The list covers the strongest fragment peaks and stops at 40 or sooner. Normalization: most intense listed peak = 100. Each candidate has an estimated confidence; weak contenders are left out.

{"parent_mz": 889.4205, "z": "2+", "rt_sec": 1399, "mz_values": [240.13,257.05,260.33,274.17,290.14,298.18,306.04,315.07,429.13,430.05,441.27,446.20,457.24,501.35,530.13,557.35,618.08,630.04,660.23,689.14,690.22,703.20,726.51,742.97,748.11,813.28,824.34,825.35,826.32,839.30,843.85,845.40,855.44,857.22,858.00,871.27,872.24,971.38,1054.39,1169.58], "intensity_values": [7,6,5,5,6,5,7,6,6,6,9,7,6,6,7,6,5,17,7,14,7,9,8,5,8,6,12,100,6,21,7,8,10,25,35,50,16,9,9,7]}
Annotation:
mz,ion
257.05,y2-NH3
274.17,y2
298.18,b3-NH3
315.07,b3
429.13,b4-NH3
441.27,y4-H2O
446.20,b4
630.04,y6
660.23,b6
825.35,y15++
858.00,y8
971.38,y9
Best candidate: KGEMVDM[Oxidation]INNGNGQVR
Confidence in the match: 98%
Also possible: n/a
Elemental formula: C70H120N24O26S2
Calculated monoisotopic mass: 1776.8247 Da
Matched intensity: 42%
Bonds covered: 8 of 15
Source protein: Large ribosomal subunit assembly factor BipA (bipA, O07631)
Protein's organism: Bacillus subtilis
Measured neutral mass: 1776.826 Da
Order not fixed by the main ion series: G2-E3, V5-D6, G11-Q14, V15-R16

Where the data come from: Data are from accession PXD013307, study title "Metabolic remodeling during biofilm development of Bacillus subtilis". The sample was obtained from Bacillus subtilis subsp. subtilis NCIB 3610 = ATCC 6051 = DSM 10. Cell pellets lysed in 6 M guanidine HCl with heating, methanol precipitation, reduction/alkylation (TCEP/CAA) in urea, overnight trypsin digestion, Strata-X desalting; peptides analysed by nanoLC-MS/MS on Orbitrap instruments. The sample: strain: NCIB 3610; material: pellicle biofilm cells; time: 32 h. The sample was digested using trypsin. MS/MS fragmentation: HCD. Fragments were measured at unit resolution, so match them within 0.5 m/z.